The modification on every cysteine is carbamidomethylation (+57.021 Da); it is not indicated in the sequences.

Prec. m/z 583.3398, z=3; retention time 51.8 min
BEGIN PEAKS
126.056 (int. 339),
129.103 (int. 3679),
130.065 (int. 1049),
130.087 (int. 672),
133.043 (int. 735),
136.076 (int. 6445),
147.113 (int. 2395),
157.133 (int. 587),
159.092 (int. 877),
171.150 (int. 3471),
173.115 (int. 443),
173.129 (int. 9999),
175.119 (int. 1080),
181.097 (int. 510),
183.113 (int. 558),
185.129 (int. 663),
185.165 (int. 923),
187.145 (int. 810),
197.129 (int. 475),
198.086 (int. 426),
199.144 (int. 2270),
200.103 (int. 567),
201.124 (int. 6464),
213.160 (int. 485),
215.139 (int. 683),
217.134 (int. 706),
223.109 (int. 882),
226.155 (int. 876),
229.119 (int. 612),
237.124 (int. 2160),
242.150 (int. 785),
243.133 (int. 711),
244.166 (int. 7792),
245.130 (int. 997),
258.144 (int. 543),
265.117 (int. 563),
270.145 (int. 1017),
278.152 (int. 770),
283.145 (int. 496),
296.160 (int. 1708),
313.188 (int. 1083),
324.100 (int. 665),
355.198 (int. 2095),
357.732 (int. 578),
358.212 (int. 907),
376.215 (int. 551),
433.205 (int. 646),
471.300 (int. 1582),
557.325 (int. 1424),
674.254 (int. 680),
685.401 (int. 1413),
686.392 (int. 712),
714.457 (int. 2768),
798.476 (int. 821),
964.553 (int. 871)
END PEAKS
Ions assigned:
y1+ +K 147.11
y2+ +P 244.17
y5+ +ALE 557.33
y7+ +LQ 798.48
b2+ +VV 199.14
b3+ +N 313.19
y1-H2O+ 129.10
y1-NH3+ 130.09
y2-H2O+ 226.16
y3-H2O+ 355.20
b3-NH3+ 296.16
a2+ 171.15
Peptide: VVNPPTLTQLQALEPK (confidence 90%)
PTMs: none; Error: +5.5 ppm; Intensity explained: 34%; Bonds covered: 6 of 15; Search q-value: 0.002; Protein match: Acyl-coenzyme A thioesterase 8 (Acot8, P58137); Protein's organism: Mus musculus

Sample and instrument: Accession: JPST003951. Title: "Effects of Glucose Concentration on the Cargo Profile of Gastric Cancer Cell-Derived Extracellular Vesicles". The sample comes from Mus musculus. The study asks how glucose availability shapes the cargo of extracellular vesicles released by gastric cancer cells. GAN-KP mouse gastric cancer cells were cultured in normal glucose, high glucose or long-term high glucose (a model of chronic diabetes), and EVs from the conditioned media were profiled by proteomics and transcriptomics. Protease used: trypsin. MS/MS acquired on Q Exactive.